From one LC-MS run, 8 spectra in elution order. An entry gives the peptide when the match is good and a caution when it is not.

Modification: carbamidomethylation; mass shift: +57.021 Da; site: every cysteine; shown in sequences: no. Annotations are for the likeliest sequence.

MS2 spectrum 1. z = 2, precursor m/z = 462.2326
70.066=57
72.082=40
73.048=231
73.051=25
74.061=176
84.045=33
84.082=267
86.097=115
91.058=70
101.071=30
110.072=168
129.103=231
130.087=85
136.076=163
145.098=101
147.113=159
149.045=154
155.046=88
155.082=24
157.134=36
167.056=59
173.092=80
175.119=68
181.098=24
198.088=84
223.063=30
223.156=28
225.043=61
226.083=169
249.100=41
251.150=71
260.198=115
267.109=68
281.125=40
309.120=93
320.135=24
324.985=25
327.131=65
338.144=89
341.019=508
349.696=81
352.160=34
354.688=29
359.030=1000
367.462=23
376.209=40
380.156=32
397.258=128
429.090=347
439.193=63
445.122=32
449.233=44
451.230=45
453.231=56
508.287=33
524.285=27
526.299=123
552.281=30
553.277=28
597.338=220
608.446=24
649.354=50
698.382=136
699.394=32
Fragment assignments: nothing assigned
Best hit: not identified

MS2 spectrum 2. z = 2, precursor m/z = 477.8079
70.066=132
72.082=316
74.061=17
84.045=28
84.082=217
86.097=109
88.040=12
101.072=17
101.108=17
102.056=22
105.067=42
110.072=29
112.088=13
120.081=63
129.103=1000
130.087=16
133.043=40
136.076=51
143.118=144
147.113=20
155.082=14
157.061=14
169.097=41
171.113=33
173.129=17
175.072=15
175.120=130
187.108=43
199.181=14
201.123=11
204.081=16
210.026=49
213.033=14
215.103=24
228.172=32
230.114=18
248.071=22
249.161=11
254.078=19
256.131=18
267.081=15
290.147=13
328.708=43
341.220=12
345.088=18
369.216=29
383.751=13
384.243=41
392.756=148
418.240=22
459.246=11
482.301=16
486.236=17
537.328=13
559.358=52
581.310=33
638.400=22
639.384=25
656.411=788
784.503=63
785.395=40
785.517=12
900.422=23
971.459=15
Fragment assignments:
  175.120 y1+ +R
  559.358 y5+
  656.411 y6+ +P
  328.708 y6++
  784.503 y7+ +K
  392.756 y7++
  171.113 b2+ +AV
  638.400 y6-H2O+
  639.384 y6-NH3+
  383.751 y7-H2O++
  384.243 y7-NH3++
  143.118 a2+
  155.082 int. PG
  228.172 int. VK
  256.131 int. PGT
  369.216 int. PGTL
  482.301 int. PGTLI
  70.066 Imm-P
  72.082 Imm-V
  74.061 Imm-T
  84.082 Imm-K-NH3
  86.097 Imm-L/I
  101.108 Imm-K
  112.088 Imm-R-NH3
Best hit: AVKPGTLIR
Estimated probability: 65%
Runners-up: -

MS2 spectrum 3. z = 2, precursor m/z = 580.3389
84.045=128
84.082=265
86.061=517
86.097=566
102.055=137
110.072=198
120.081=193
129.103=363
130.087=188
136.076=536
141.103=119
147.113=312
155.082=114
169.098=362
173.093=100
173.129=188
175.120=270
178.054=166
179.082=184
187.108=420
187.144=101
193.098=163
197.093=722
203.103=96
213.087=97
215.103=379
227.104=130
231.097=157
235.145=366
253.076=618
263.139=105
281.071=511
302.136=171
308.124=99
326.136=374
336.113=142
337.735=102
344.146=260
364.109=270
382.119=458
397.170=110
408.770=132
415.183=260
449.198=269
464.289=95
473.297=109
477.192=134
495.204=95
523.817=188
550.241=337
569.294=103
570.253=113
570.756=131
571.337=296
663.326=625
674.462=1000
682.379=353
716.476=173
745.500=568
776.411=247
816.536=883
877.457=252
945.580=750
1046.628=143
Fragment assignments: nothing assigned
Best hit: no confident match

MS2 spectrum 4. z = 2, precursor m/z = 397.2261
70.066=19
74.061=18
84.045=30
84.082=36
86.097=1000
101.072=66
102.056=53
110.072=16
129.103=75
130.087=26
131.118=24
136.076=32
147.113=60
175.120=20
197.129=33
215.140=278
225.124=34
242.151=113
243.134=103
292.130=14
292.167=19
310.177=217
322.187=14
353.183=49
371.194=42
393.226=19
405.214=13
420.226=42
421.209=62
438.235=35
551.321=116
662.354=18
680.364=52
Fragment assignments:
  147.113 y1+ +K
  438.235 y4+ +SGF
  551.321 y5+ +L
  680.364 y6+ +E
  243.134 b2+ +LE
  129.103 y1-H2O+
  130.087 y1-NH3+
  420.226 y4-H2O+
  421.209 y4-NH3+
  662.354 y6-H2O+
  225.124 b2-H2O+
  215.140 a2+
  292.130 int. SGF
  405.214 int. LSGF
  84.045 Imm-E-H2O
  84.082 Imm-K-NH3
  86.097 Imm-L/I
  102.056 Imm-E
Best hit: LELSGFK
Estimated probability: 85%
Runners-up: -
Modified residues: none
Theoretical neutral mass: 792.4382 Da

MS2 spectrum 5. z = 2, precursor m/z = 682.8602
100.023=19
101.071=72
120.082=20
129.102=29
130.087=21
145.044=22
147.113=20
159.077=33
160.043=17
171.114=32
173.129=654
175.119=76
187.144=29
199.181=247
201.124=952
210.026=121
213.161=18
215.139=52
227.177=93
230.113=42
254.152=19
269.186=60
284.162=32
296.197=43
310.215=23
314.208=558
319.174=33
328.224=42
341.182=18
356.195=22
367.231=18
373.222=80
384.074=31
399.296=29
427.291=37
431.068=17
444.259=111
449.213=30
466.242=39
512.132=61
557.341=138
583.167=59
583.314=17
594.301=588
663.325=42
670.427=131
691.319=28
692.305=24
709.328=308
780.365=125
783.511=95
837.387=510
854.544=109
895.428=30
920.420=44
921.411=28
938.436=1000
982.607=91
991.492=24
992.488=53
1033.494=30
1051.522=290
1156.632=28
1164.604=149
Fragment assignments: nothing assigned
Best hit: no peptide assigned
Part of the spectrum fits: TVLITGANGAFGSR, charge 2, m/z 682.37; its peaks: y1+ 175.119, b2+ 201.124, b3+ 314.208, y3+ 319.174, b4+ 427.291, y4+ 466.242, y6+ 594.301

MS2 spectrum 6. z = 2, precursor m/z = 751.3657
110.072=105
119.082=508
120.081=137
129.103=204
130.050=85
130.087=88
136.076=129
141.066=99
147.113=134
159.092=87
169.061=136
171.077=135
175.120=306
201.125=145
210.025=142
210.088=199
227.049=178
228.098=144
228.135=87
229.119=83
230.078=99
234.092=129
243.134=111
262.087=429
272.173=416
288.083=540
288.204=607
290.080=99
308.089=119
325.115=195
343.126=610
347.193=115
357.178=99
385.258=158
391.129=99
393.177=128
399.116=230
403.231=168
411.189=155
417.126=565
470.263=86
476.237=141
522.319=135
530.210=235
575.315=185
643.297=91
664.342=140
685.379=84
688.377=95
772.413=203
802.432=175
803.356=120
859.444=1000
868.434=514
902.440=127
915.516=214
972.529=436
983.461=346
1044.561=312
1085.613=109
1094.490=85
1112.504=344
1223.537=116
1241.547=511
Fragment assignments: nothing assigned
Best hit: no reliable match

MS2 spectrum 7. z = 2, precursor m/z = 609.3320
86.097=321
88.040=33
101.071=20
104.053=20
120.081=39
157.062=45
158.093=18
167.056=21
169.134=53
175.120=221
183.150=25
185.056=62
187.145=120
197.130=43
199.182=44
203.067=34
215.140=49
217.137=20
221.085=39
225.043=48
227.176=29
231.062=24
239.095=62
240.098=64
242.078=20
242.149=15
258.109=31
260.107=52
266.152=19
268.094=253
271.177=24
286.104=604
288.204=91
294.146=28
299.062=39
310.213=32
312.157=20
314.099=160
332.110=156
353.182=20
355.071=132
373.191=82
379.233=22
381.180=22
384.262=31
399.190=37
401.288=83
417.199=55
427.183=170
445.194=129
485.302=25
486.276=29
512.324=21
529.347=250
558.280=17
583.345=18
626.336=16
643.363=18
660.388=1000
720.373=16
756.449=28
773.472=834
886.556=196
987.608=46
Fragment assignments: nothing assigned
Best hit: unidentified

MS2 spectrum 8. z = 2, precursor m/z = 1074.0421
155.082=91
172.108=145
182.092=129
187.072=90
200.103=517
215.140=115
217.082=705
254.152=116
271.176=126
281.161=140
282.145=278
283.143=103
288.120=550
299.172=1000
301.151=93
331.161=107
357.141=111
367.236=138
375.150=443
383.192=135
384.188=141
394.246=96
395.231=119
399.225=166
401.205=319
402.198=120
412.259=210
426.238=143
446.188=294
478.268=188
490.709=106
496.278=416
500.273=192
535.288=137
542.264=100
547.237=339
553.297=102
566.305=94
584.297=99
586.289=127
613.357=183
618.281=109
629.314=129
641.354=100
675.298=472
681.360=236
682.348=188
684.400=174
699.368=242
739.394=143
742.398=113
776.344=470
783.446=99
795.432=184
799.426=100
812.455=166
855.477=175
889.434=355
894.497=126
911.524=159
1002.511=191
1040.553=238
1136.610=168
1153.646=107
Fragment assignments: nothing assigned
Best hit: not identified

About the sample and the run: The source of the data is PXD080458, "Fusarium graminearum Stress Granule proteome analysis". The sample was sourced from Fusarium graminearum. The peptides result from digestion with trypsin. The instrument used was Q Exactive.